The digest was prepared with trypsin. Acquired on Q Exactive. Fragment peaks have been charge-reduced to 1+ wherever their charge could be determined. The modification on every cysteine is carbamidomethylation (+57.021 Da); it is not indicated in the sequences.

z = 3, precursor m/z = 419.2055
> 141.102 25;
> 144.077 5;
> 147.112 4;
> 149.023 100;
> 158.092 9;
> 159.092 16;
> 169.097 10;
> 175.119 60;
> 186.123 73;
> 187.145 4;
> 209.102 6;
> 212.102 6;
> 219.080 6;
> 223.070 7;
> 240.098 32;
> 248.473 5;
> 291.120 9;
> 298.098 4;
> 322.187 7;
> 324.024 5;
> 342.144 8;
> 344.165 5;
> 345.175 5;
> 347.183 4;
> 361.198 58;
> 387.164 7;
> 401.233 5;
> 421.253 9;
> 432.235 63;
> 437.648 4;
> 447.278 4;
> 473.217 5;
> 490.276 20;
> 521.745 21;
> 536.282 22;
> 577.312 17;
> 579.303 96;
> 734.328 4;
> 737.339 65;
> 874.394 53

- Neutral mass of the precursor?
  It is 1254.595 Da, since (m/z − 1.00728) × 3 gives that value.

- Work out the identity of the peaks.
  175.119 y1 +R
322.187 y2 +F
490.276 y4 +PA
577.312 y5 +S
737.339 y6 +C
874.394 y7 +H
473.217 y8++ +A
521.745 y9++ +P
158.092 y1-NH3
186.123 a2

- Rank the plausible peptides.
  NVPAHCSPAFR
Certainty: 0.99

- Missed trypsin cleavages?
  Missed cleavages: none.

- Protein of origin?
  Small ribosomal subunit protein uS17 (rps-11, Q20206), residues 105 to 115.

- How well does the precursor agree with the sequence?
  The mass error is +1.5 ppm, as the calculated m/z is 419.2049.